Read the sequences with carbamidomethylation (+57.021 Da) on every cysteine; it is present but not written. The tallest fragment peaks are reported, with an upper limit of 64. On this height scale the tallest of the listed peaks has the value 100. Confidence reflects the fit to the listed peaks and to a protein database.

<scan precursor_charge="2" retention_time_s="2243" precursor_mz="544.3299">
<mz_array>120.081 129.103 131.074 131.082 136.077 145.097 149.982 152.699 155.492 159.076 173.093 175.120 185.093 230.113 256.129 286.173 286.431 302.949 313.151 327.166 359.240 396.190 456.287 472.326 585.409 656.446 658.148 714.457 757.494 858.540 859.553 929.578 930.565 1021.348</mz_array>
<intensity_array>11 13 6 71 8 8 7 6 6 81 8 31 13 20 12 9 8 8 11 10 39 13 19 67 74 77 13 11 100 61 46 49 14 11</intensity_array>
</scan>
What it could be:
1. SAATTAILIAR: high, 99%
Mods: none
Chemical formula: C47H86N14O15
Monoisotopic mass: 1086.6397 Da
Error: +5.1 ppm
Share of listed intensity explained: 76%
Protein match: Glia-derived nexin (SERPINE2, P07093)
Position in protein: 355-365
Protein's organism: Homo sapiens
Measured neutral mass: 1086.645 Da
Ions assigned:
m/z 131.082: a2
m/z 145.097: internal AT-CO
m/z 159.076: b2
m/z 173.093: internal AT
m/z 175.120: y1
m/z 230.113: b3
m/z 313.151: b4-H2O
m/z 359.240: y3
m/z 456.287: y9-H2O²⁺
m/z 472.326: y4
m/z 585.409: y5
m/z 656.446: y6
m/z 757.494: y7
m/z 858.540: y8
m/z 929.578: y9

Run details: The analysed material came from Homo sapiens. Fragmentation method: HCD.